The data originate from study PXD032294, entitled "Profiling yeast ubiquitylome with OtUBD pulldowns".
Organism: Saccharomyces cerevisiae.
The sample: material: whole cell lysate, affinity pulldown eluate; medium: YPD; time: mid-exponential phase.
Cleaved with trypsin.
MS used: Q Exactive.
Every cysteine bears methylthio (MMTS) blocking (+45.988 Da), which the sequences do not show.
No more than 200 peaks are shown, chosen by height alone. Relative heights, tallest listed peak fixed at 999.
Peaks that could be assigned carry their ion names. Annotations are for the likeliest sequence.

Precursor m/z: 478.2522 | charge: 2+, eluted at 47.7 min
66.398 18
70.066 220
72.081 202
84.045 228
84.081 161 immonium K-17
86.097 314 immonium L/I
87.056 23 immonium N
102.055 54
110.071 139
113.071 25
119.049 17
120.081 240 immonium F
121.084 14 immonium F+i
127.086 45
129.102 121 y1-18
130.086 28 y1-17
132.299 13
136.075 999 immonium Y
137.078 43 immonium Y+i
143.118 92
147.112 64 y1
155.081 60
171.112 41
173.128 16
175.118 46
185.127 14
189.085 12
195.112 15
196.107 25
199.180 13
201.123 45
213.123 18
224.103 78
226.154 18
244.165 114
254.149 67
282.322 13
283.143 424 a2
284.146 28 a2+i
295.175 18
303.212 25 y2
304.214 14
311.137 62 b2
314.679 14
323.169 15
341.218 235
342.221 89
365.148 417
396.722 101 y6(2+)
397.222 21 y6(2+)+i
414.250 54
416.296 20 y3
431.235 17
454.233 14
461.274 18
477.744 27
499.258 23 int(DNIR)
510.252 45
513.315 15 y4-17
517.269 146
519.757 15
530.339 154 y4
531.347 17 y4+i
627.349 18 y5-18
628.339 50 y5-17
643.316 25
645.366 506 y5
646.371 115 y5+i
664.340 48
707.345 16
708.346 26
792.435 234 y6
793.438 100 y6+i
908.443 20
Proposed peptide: YFDNIRK
Posterior probability: 0.99
Modifications: none | Elemental formula: C44H66N12O12 | Calculated mass: 954.4923 Da | Precursor mass error: -2.6 ppm | Intensity explained: 57% | Backbone bonds with an ion: 6 of 6 | Protein's organism: Saccharomyces cerevisiae | Measured neutral mass: 954.490 Da